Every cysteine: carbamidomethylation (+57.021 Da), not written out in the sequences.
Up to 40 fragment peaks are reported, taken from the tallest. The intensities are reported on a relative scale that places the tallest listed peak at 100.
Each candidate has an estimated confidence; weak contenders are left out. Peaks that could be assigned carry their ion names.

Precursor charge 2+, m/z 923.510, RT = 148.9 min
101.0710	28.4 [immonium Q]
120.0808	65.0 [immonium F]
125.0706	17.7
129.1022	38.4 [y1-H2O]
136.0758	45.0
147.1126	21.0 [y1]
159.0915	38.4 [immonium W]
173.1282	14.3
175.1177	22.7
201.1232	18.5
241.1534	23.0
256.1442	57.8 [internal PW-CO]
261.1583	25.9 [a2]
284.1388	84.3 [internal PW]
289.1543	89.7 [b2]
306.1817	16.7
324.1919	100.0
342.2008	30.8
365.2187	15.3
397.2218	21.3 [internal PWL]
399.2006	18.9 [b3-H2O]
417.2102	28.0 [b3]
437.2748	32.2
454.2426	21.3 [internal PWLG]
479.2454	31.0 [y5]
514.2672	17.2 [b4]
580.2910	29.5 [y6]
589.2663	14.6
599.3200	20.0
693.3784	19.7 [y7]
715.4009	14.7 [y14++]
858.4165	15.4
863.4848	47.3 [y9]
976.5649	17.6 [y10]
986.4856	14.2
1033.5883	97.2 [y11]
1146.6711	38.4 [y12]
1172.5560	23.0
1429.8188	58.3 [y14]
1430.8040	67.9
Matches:
1) (fo)-FLQPWLGLGLLTSTGSK 0.75
Measured neutral mass: 1845.005 Da

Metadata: The sample analysed here came from Mus musculus. The digest was prepared with trypsin.